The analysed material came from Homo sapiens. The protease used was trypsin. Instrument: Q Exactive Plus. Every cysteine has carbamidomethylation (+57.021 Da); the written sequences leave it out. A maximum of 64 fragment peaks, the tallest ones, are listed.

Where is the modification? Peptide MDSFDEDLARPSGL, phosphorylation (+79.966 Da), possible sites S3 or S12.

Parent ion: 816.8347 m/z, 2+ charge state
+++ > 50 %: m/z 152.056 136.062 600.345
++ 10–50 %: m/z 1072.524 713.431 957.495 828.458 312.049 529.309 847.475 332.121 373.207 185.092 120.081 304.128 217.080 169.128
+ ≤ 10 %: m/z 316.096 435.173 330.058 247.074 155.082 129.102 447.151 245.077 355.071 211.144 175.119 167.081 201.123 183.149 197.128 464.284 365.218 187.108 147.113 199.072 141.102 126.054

Supporting ion data: y6 at 600.345, y7 at 713.431 and y10 at 1072.524. Fit: S3, not S12. Modified at S3: MDS[+79.9663]FDEDLARPSGL.

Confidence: 0.99
Ions assigned: 120.081 imm. F; 167.081 int. PS-H2O; 185.092 int. PS; 217.080 int. DE-CO; 245.077 int. DE; 247.074 b2; 316.096 b3-H3PO4; 373.207 y4; 529.309 y5; 600.345 y6; 713.431 y7; 828.458 y8; 957.495 y9; 1072.524 y10